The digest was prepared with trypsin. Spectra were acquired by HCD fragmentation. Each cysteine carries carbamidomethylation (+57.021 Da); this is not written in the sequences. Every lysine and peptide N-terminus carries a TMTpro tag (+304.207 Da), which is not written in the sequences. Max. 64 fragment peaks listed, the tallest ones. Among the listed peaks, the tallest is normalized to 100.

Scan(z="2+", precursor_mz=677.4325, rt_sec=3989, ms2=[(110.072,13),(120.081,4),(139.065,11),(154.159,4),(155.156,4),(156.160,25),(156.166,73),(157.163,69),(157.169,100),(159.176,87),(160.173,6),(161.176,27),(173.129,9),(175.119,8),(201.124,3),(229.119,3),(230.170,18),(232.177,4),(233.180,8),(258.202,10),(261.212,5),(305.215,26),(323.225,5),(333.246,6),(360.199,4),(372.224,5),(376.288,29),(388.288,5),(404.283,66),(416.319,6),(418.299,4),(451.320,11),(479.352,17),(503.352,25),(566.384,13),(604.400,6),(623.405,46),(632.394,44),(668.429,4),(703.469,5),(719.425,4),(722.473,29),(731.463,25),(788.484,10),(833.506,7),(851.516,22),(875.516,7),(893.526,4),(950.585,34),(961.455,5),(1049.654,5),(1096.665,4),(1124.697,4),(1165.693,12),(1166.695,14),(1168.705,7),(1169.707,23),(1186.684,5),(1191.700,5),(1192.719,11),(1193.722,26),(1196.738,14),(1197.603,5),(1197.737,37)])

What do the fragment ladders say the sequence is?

The 2+ precursor ion, m/z 677.4325, has neutral mass 1352.850 Da.

y ladder, read from the C-terminal end, beginning with water plus a proton (19.018):
y1 451.320: +432.302 = K(+304.21)
y(n) 722.473: +271.153 = a gap that this step does not resolve
y(n) 851.516: +129.043 = E
y(n) 950.585: +99.069 = V
How far from the last y ion to MH+? 403.27 = V with the terminal +304.21

b ions in order from the N-terminus, measured from a proton (1.007):
b1 404.283: +403.276 = V with the terminal +304.21
b2 503.352: +99.069 = V
b3 632.394: +129.042 = E
b4 719.425: +87.031 = S
Last b ion to MH+ minus water: 616.42 = a gap that this step does not resolve

Across the two ladders, b 719.425 to the complement of y 451.320: 184.12 = a mass that would fit A + L/I

So far the sequence reads VVES{184.12}K, with masses in place of the unread parts.

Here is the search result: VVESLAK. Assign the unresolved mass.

LA accounts for the 184.12 gap (calc. 184.121).
The whole peptide comes to 1352.852 Da, against 1352.850 measured.

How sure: 98%
Matched peaks: 404.283 [b1+] | 632.394 [b3+] | 950.585 [y6+] | 376.288 [a1+] | 722.473 [y4+] | 305.215 [whole tag] | 503.352 [b2+] | 851.516 [y5+] | 451.320 [y1+] | 833.506 [y5-H2O+] | 604.400 [a3+] | 719.425 [b4+] | 668.429 [parent-H2O++]